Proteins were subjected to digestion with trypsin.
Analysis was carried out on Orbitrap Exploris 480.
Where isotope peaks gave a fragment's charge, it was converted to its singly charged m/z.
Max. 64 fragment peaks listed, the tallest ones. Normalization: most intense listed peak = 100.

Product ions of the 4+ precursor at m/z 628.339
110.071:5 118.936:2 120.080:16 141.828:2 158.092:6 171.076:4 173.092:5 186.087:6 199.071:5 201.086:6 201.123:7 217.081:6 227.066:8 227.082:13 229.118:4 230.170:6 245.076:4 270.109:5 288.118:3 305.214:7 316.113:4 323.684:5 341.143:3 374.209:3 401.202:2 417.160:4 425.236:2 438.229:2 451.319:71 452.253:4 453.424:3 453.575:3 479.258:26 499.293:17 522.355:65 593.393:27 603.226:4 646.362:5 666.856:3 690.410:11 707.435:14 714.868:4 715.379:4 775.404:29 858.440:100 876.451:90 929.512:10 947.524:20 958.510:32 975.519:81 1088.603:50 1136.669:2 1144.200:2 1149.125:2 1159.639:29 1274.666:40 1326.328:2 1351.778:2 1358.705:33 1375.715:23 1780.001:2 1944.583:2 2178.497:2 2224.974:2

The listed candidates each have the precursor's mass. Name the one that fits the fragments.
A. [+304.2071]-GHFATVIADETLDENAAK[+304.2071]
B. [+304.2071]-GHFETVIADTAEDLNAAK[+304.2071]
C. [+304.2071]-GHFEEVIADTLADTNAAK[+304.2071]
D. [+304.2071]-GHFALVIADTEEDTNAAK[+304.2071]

Chosen: B ([+304.2071]-GHFETVIADTAEDLNAAK[+304.2071]). Matches (b and y ions) = 7 for A, 14 for B, 8 for C and 7 for D.

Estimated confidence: very high, 99%
Ions assigned: 110.071: immonium H; 120.080: immonium F; 158.092: NA-CO internal; 173.092: TA internal; 186.087: NA internal; 199.071: DT-H2O internal; 201.086: AE internal; 201.123: TV internal; 217.081: DT internal; 227.066: ED-H2O internal; 229.118: DL internal; 245.076: ED internal; 270.109: ADT-H2O internal; 288.118: ADT internal; 305.214: intact tag; 316.113: AED internal; 323.684: b3++; 401.202: IADT internal; 417.160: DTAE internal; 451.319: y1+; 479.258: b6-H2O++; 499.293: b2+; 522.355: y2+; 593.393: y3+; 646.362: b3+; 690.410: y4-NH3+; 707.435: y4+; 714.868: b11-H2O++; 775.404: b4+; 858.440: b5-H2O+; 876.451: b5+; 947.524: a6+; 975.519: b6+; 1088.603: b7+; 1159.639: b8+; 1274.666: b9+; 1375.715: b10+